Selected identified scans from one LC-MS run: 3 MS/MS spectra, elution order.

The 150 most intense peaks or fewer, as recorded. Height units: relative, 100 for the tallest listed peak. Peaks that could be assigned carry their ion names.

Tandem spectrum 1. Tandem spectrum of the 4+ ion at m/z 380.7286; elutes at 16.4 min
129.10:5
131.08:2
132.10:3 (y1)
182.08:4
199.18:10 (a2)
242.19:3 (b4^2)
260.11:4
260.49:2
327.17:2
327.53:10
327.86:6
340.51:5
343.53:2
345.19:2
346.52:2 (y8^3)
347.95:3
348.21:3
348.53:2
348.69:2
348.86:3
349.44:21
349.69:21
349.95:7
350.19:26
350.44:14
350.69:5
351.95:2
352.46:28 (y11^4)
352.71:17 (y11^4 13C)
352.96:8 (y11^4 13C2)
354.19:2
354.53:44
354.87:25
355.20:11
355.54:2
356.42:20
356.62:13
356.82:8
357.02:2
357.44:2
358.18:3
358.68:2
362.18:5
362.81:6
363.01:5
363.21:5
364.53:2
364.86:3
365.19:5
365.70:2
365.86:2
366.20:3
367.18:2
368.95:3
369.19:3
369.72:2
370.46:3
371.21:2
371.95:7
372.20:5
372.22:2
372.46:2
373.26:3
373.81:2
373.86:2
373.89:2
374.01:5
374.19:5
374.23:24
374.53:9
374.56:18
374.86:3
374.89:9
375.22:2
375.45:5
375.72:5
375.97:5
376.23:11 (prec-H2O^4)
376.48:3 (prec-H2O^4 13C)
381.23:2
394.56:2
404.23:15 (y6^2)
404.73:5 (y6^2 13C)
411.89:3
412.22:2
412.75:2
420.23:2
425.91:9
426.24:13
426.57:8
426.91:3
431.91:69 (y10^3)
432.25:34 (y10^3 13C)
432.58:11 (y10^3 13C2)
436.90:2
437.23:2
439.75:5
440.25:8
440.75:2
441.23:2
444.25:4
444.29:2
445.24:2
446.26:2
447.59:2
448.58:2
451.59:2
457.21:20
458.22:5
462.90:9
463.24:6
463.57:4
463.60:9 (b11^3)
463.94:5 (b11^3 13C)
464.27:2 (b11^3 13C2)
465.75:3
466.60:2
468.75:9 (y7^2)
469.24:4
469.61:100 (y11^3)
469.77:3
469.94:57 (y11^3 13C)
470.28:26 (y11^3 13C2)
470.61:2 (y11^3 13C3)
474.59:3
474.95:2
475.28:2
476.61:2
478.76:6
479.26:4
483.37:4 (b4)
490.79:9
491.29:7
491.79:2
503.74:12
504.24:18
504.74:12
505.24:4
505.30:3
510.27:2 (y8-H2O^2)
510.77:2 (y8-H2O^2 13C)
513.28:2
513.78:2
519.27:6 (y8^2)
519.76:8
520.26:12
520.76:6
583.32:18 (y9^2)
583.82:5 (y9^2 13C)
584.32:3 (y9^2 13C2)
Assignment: IIKKTEARYREL 99%
Chemical formula: C68H118N20O19
Cleavages seen: 7 of 11
Residues the ladder does not order: A7-E11

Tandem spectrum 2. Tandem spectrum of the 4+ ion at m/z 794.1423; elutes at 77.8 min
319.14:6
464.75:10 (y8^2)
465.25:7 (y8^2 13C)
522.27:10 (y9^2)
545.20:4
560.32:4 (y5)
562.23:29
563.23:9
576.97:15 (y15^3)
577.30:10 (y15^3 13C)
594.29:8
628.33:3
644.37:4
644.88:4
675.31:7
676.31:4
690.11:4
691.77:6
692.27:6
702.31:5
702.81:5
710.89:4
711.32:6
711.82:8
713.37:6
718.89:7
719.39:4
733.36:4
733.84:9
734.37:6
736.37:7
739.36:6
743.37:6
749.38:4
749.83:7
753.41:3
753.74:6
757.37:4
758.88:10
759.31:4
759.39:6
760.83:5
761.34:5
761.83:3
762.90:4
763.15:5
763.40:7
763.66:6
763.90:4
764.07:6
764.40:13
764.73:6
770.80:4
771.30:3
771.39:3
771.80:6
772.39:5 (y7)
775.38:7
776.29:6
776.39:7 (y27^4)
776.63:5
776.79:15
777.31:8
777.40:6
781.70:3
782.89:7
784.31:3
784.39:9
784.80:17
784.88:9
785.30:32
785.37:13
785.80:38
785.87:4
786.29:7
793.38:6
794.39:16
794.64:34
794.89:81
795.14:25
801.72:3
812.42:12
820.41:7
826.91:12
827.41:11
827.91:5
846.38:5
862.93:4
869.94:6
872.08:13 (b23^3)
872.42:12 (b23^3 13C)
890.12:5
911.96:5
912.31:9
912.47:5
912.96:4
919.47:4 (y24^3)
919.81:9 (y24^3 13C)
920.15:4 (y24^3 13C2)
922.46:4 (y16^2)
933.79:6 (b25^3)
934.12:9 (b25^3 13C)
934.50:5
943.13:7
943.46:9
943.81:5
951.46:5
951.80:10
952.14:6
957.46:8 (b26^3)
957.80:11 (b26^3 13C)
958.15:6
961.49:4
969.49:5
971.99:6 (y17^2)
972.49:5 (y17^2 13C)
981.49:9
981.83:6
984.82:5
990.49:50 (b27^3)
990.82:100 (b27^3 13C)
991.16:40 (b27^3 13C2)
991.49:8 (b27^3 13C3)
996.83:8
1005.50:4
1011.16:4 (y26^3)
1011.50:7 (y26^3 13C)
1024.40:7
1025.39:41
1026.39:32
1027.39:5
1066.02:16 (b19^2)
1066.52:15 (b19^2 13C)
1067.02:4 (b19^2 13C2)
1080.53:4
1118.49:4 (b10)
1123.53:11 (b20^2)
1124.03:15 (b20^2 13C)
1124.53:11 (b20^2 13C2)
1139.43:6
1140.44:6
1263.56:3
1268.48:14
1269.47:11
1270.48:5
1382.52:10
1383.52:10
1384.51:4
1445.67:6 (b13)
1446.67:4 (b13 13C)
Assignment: AAC(+57.02)DQLRDSTLVDMGVRLEDRPDGKAVW 90%
Chemical formula: C133H217N41O45S2
Cleavages seen: 14 of 27
Residues the ladder does not order: C3-D4, Q5-T10, M14-E19, P22-D23, G24-K25

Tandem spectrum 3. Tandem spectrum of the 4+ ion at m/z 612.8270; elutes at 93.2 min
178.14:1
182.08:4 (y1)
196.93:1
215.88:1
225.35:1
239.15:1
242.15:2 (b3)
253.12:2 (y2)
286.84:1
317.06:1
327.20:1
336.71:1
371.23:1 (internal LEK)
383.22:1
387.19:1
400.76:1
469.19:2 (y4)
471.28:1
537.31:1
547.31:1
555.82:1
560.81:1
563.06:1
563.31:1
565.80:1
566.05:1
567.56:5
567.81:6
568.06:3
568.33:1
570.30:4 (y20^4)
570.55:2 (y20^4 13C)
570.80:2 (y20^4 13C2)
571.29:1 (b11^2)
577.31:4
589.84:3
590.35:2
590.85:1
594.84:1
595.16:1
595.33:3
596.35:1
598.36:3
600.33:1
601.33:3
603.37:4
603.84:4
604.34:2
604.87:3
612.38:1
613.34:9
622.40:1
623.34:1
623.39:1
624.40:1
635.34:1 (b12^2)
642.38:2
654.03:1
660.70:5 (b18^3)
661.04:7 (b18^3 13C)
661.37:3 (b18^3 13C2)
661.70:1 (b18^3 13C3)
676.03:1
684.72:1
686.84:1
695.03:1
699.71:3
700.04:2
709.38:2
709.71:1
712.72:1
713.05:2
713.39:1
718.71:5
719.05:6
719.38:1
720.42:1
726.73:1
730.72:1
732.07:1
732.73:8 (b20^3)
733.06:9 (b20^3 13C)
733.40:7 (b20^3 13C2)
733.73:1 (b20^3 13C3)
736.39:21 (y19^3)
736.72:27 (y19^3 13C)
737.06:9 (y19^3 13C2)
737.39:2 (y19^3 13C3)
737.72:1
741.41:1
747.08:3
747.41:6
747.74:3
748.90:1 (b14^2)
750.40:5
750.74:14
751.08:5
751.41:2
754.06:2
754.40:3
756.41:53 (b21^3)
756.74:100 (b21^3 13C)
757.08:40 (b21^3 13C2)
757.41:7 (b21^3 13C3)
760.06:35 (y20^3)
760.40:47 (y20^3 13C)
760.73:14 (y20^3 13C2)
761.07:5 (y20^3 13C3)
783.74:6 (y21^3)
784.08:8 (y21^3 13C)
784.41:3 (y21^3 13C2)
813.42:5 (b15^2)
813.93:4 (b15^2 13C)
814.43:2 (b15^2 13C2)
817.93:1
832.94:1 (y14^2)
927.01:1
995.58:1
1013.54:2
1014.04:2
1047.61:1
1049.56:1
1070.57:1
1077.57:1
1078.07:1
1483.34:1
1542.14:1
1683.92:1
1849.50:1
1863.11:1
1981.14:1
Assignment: VAAPSKTEEEVKNLEKLISEAY 90%
Chemical formula: C108H178N26O38
Cleavages seen: 11 of 21
Residues the ladder does not order: P4-E8, E9-V11, N13-L14, K16-I18, S19-E20

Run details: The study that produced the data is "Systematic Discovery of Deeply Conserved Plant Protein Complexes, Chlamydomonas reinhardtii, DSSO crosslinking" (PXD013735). Source organism: Chlamydomonas reinhardtii. Sample conditions: run type: fraction series; strain: UTEX 90; material: whole-cell native extract; treatment: DSSO crosslinking (0.5 mM, 1 hour); extract: size exclusion chromatography fraction of native extract; fraction: SEC fraction 15. Proteolysis was carried out with chymotrypsin. Acquisition: CID on Orbitrap Fusion Lumos.